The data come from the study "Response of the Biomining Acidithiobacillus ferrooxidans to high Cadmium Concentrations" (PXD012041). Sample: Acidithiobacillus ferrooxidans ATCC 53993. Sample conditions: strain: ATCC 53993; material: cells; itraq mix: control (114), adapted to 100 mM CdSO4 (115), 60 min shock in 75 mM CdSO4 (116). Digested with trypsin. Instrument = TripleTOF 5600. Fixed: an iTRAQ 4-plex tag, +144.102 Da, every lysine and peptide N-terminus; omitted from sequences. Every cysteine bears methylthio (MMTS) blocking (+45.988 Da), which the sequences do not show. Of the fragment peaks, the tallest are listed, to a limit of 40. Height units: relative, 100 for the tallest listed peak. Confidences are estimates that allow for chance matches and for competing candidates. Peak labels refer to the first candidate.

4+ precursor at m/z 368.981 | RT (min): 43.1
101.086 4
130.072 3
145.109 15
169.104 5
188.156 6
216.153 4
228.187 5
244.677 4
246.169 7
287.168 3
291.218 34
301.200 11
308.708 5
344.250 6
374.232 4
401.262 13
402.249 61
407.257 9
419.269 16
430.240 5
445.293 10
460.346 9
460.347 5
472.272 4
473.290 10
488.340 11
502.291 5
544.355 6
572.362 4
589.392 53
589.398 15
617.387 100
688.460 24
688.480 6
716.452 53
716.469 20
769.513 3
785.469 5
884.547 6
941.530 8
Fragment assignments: 145.11 whole tag; 244.68 b2++; 291.22 y1+; 401.26 y2-H2O+; 402.25 y2-NH3+; 407.26 b5++; 419.27 y2+; 460.35 a2+; 488.34 b2+; 572.36 y4-NH3+; 589.39 a3+; 617.39 b3+; 688.46 a4+; 716.45 b4+; 884.55 b6+
Plausible peptides:
- AKEVPAGIQK	firm
Modifications: only the fixed ones; Molecular formula: C58[13C]9H117N16[15N]3O17; Cleavages seen: 7 of 9; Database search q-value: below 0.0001; Protein match: Small ribosomal subunit protein uS5 (rpsE, B5ELZ6); Species: Acidithiobacillus ferrooxidans; Observed mass: 1471.895 Da